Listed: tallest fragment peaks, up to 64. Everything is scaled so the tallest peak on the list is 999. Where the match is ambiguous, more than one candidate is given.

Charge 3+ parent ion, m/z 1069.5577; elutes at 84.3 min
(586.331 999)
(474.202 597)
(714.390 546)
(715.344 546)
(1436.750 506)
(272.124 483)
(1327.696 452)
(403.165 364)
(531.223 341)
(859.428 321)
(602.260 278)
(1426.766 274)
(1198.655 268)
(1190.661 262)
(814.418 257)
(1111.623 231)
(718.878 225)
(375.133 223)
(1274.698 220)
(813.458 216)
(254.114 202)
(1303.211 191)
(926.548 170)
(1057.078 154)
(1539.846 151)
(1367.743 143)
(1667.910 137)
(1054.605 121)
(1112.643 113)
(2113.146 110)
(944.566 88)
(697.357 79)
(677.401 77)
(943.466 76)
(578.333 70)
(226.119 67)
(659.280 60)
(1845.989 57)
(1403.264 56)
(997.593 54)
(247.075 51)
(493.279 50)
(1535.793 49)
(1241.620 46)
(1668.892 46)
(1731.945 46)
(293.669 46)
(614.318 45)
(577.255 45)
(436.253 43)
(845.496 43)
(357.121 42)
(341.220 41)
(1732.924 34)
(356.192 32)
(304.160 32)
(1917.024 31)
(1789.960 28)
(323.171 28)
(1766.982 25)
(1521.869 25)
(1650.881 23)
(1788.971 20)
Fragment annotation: int. AGP 226.12; b3-H2O 254.11; b3 272.12; y2 304.16; int. GPAP 323.17; b4 403.17; int. PAPGL 436.25; b5 474.20; b6 531.22; y5 577.26; b7 602.26; b8 659.28; y15^2+ 718.88; y8 859.43; y23^2+ 1057.08; y26^2+ 1190.66; y28^2+ 1274.70; y29^2+ 1303.21; y15 1436.75; y18 1731.95; y19 1788.97; y19 isotope 1789.96; y20 1845.99; y21 1917.02; y23 2113.15
Plausible peptides: {"[Acetyl]-ASAMAGAGPAPGLPVAGGPVVPGPGVGIPGKSGEER": "probable"}
Calculated monoisotopic mass: 3205.6554 Da; Intensity explained: 44%; Cleavages seen: 16 of 35; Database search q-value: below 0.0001; Protein: RNA-binding protein 42 (Rbm42, Q91V81); Observed mass: 3205.651 Da; Residues whose order the peaks leave open: A1-A3, P9-A10, P11-L13, P14-V15, P19-V21, P22-I28, P29-K31, S32-E34, E35-R36

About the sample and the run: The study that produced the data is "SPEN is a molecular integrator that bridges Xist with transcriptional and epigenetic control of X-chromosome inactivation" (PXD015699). The sample analysed here came from Mus musculus. Sample details: material: nuclear extract; extract: GFP-trap immunoprecipitate. The peptides result from digestion with trypsin. Which instrument and fragmentation? Q Exactive HF-X and HCD.